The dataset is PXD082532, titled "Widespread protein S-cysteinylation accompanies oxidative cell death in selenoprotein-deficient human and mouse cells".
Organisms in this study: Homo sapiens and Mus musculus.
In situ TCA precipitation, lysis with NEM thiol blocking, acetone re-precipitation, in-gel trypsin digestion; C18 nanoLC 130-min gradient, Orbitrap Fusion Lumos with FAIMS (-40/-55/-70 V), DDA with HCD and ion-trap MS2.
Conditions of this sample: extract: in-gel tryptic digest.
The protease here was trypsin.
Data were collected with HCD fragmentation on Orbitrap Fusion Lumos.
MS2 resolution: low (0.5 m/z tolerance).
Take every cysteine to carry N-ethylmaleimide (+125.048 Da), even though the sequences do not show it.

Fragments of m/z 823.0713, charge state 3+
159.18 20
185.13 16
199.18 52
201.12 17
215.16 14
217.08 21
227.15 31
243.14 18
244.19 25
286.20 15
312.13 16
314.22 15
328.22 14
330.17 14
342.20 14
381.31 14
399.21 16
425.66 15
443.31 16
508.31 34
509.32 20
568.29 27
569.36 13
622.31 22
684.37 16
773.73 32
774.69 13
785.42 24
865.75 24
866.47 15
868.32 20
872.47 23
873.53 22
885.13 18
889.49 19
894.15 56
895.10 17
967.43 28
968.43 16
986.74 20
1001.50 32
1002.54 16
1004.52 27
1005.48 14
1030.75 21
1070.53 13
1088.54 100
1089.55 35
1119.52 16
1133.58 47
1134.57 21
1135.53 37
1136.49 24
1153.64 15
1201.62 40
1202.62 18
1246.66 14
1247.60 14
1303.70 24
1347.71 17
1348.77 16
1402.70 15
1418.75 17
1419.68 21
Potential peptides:
  TPEQCPSVVSLLSESYNPHVR (99%)
Calculated mass: 2466.1849 Da; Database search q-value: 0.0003; Observed mass: 2466.192 Da
Ions assigned:
| m/z | ion |
|---|---|
| 508.31 | y4 |
| 622.31 | y5 |
| 785.42 | y6 |
| 872.47 | y7 |
| 1001.50 | y8 |
| 1088.54 | y9 |
| 1201.62 | y10 |
| 1135.53 | y19(2+) |
| 199.18 | b2 |
| 328.22 | b3 |
| 684.37 | b5 |
| 868.32 | b7 |
| 967.43 | b8 |
| 1153.64 | b10 |
| 568.29 | b10-H2O(2+) |
| 1070.53 | y18(2+) or y9-H2O |
| 968.43 | b8+i |
| 1002.54 | y8+i |
| 1089.55 | y9+i |
| 1202.62 | y10+i |